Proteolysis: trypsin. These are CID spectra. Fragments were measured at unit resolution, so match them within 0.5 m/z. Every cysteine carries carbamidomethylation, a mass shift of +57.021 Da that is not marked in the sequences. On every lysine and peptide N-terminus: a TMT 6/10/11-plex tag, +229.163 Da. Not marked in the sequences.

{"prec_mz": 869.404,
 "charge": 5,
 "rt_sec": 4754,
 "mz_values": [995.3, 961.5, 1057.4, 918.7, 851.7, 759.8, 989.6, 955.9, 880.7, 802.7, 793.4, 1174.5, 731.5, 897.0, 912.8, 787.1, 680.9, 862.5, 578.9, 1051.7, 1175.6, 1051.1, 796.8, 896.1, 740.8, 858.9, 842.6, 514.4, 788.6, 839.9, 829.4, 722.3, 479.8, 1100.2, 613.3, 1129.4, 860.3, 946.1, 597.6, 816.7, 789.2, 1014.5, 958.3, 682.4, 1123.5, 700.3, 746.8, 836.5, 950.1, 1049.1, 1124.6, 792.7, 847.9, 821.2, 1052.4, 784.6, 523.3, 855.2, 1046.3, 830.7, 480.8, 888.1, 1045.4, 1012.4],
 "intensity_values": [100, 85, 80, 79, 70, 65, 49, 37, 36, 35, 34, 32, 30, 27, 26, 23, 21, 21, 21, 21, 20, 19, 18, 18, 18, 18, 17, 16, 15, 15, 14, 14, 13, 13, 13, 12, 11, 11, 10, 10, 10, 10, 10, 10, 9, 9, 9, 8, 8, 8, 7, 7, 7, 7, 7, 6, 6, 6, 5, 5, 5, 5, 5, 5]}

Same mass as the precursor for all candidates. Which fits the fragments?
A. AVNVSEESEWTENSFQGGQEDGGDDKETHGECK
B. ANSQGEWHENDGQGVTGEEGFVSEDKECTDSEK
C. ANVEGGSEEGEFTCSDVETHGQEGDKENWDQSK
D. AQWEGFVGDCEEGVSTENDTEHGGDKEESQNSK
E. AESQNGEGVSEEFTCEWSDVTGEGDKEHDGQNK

Select A (AVNVSEESEWTENSFQGGQEDGGDDKETHGECK).

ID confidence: 99%
Fragment annotation: 514.4 is b3; 613.3 is b4; 682.4 is b5-H2O; 700.3 is b5; 722.3 is y4; 740.8 is y16^3; 759.8 is y17^3; 802.7 is y18^3; 829.4 is b6; 851.7 is y19^3; 880.7 is y20^3; 896.1 is y12^2; 918.7 is y21^3; 958.3 is b7; 961.5 is y22^3; 995.3 is y23^3; 1045.4 is b8; 1057.4 is y24^3; 1129.4 is y26^3; 1174.5 is b9; 1175.6 is b9 13C